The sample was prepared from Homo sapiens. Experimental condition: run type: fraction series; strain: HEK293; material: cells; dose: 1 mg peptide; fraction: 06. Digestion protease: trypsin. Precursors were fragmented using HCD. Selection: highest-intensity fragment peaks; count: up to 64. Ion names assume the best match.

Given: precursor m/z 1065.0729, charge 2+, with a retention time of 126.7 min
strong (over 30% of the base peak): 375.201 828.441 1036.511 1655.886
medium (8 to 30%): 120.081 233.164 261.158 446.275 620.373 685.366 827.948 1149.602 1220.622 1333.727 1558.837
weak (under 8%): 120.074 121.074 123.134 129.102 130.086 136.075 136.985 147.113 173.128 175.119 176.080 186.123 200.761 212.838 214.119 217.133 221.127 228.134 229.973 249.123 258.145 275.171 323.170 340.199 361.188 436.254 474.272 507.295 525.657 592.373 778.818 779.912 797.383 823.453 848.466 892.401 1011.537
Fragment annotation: 828.441 (y14++) | 375.201 (b3) | 1655.886 (y14) | 1036.511 (y8) | 233.164 (a2) | 261.158 (b2) | 120.081 (imm(F)) | 620.373 (int PPQIAL) | 1558.837 (y13) | 1220.622 (y10) | 446.275 (a4) | 1333.727 (y11) | 1149.602 (y9) | 436.254 (int PPQI) | 474.272 (b4) | 507.295 (int PPQIA) | 186.123 (int NV-CO) | 779.912 (y13++) | 136.075 (imm(Y)) | 214.119 (int NV) | 323.170 (int PPQ) | 129.102 (y1-H2O) | 258.145 (y2-NH3) | 228.134 (int IN) | 147.113 (y1) | 275.171 (y2) | 130.086 (y1-NH3)
What it could be: {"FINVPPQIALPMYQ(deam)QLQK": 0.50, "FINVPPQIALPMYQQ(deam)LQK": 0.40}
Taxon: Homo sapiens
Measured neutral mass: 2128.131 Da